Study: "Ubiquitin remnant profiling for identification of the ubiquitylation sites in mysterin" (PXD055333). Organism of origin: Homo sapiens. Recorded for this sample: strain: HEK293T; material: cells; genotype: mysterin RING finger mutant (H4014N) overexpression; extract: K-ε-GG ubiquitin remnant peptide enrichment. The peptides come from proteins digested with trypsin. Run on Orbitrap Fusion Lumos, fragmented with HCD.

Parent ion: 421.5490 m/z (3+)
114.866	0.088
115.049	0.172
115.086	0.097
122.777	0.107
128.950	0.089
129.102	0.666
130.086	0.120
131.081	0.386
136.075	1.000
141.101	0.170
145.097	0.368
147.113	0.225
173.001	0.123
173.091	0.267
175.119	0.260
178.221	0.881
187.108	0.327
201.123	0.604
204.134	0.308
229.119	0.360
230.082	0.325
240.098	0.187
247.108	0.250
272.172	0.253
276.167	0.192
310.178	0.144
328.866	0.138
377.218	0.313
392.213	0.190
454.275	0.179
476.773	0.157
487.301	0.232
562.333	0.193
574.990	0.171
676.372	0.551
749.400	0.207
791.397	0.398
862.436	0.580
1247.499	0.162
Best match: VETAADGK(gg)TTR, 0.99
Monoisotopic mass: 1261.6262 Da
Error: -0.8 ppm
Intensity explained: 30%
Bond coverage: 8 of 10
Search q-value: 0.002
Annotated peaks:
- 201.123: a2+
- 862.436: y7+
- 676.372: y5+
- 791.397: y6+
- 229.119: b2+
- 377.218: y3+
- 175.119: y1+
- 276.167: y2+
- 310.178: y4++